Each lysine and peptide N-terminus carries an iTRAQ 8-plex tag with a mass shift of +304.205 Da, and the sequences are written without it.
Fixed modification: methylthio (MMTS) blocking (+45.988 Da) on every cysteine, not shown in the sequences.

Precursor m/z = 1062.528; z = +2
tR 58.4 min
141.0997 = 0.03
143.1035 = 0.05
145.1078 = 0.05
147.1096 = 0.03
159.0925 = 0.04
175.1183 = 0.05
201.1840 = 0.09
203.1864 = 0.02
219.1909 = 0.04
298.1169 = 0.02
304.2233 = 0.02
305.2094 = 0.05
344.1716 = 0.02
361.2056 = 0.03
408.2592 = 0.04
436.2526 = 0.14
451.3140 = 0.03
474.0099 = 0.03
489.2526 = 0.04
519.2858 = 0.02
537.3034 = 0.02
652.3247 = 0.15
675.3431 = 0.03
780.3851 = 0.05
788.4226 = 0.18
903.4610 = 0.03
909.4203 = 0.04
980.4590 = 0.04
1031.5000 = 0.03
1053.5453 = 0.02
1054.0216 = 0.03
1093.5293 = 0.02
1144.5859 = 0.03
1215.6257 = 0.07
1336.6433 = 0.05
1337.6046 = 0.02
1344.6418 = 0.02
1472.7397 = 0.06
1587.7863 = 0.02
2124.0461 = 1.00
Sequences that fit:
#1 MTDQEAIQDLWQWR 0.99
Modifications: only the fixed ones
Chemical formula: C87[13C]7H142N25[15N]O28S
Share of listed intensity explained: 82%
Cleavages seen: 12 of 13
From protein: Nucleophosmin (NPM1, P06748)
Location: 278-291
Species: Homo sapiens
Order not shown by the fragments: Q12-W13
Marked peaks: [(2124.0461, "parent"), (788.4226, "y5"), (652.3247, "b3"), (436.2526, "b1"), (1215.6257, "y9"), (1472.7397, "y11"), (1336.6433, "b9"), (305.2094, "whole tag"), (175.1183, "y1"), (780.3851, "b4"), (159.0925, "imm(W)"), (980.4590, "b6"), (489.2526, "y3"), (408.2592, "a1"), (909.4203, "b5"), (1144.5859, "y8"), (1054.0216, "parent-NH3++"), (1031.5000, "y7"), (675.3431, "y4"), (903.4610, "y6"), (1587.7863, "y12"), (537.3034, "b2"), (344.1716, "y2-NH3"), (1093.5293, "b7"), (519.2858, "b2-H2O")]

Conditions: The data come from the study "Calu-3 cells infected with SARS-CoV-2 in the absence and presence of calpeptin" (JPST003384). Species: Homo sapiens. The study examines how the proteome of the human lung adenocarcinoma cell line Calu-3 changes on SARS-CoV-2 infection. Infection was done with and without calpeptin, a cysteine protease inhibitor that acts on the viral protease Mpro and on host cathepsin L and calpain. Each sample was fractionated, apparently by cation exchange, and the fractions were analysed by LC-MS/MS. Experimental condition: strain: Calu-3; material: cells. The peptides result from digestion with trypsin. The experiment used TripleTOF 5600 as its mass spectrometer.